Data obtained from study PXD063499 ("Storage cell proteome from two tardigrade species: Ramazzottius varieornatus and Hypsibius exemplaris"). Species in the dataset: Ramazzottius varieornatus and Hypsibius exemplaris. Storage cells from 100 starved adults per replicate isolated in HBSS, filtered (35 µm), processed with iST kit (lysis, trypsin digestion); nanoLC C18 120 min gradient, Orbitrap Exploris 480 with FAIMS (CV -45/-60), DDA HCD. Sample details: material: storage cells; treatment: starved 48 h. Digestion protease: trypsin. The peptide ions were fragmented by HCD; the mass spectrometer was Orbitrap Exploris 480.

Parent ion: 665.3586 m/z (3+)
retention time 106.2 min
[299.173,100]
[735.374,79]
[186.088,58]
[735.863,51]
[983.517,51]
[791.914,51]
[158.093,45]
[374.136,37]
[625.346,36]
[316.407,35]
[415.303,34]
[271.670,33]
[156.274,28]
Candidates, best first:
1. NAIILPEM[+15.9949]IGCVVGIHNGK | 0.85
Mods: oxidation on M8; Chemical formula: C87H148N24O25S2; Theoretical neutral mass: 1993.0489 Da; Matched intensity: 66%; From protein: 40S ribosomal protein S15 (BV898_06781, A0A1W0WVB2); Species: Hypsibius exemplaris; Order not shown by the fragments: N1-A2, P6-I9, G10-V13, G14-K19
Identified fragments: 625.35 -> y6, 983.52 -> y10, 735.37 -> y14(2+), 791.91 -> y15(2+), 186.09 -> b2, 299.17 -> b3, 158.09 -> a2